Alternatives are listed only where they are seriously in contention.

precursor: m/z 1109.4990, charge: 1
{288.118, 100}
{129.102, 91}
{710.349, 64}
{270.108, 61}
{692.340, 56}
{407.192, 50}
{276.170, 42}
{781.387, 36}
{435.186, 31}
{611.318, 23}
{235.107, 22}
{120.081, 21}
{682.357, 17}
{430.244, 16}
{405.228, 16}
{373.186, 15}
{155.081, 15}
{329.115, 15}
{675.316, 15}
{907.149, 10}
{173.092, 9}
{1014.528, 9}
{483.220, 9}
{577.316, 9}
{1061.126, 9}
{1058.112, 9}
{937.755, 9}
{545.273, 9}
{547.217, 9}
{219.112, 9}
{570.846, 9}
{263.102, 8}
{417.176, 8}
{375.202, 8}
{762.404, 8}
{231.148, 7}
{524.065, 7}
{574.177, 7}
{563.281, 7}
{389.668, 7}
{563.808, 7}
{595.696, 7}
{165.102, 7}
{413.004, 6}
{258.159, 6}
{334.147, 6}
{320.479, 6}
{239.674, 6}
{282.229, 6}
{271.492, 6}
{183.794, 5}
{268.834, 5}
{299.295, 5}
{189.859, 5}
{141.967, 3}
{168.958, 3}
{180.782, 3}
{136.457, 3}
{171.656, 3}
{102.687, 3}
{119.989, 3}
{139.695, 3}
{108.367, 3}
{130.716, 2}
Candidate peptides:
1) ATDFKFAM[Oxidation]Y	99%
Molecular formula: C52H72N10O15S
Precursor mass error: +1.6 ppm
Explained intensity: 48%
Cleavages seen: 6 of 8
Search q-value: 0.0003
Source protein: G1/S-specific cyclin-D2 (CCND2, P30279)
Protein positions: 189-197
Species: Homo sapiens
Peak assignments: y2 329.115, y4 547.217, y5 675.316, b2 173.092, b3 288.118, b4 435.186, b5 563.281, b6 710.349, b7 781.387, y4-CH4SO 483.220, y5-CH4SO 611.318, b4-H2O 417.176, b5-H2O 545.273, b6-H2O 692.340, a4 407.192, a6 682.357, imm(F) 120.081

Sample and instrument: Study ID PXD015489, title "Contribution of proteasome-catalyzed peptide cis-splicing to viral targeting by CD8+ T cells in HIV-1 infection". Sample from Homo sapiens. The sample: strain: C8166; material: T cell line cells; treatment: HIV-1 IIIB infection; extract: HLA class I-bound peptides (W6/32 immunoprecipitation). No protease digestion was performed before the peptides were measured. The instrument used was Orbitrap Fusion Lumos.